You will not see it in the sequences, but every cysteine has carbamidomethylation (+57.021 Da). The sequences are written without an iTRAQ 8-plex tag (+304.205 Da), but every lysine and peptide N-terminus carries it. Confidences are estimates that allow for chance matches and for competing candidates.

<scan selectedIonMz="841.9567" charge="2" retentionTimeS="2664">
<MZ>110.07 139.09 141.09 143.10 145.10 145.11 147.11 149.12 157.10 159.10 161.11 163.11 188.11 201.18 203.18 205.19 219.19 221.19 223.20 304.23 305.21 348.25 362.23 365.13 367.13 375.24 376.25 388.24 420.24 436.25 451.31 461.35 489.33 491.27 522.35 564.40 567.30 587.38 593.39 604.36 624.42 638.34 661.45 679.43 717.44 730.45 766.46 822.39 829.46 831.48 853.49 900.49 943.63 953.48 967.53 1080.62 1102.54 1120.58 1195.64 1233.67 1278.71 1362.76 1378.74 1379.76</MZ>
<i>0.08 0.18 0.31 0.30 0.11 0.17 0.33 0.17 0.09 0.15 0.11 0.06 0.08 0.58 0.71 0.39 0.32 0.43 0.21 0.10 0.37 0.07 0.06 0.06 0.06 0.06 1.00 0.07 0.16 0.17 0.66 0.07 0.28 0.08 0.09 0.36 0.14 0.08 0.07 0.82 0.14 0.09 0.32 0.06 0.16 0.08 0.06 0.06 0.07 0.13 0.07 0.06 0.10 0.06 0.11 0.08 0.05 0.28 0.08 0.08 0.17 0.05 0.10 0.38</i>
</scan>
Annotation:
110.07	imm(H)
305.21	cleaved tag
436.25	b1
451.31	y1
522.35	y2
593.39	y3
730.45	y4
822.39	b4-18
953.48	b5
Proposed peptides: {"MMWSIHAAK": "90%"}
Monoisotopic mass: 1681.9258 Da; Precursor error: -16.0 ppm; Cleavages seen: 5 of 8; Order not fixed by the main ion series: M2-I5

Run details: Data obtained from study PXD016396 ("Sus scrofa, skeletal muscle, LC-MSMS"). The sample under study is from Sus scrofa domesticus. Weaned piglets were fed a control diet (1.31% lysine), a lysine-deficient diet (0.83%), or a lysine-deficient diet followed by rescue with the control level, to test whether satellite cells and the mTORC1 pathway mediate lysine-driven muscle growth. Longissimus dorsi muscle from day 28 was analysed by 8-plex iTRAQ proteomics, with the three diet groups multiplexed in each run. Sample conditions: run type: fraction series; strain: Duroc x Landrace x Large White crossbred; material: longissimus dorsi skeletal muscle; multiplexed diets: control (1.31% lysine), lysine deficiency (0.83% lysine), lysine rescue, pooled reference; fraction: 10. The proteins were cleaved with trypsin. For these measurements the instrument was Orbitrap Fusion and fragmentation was done by HCD.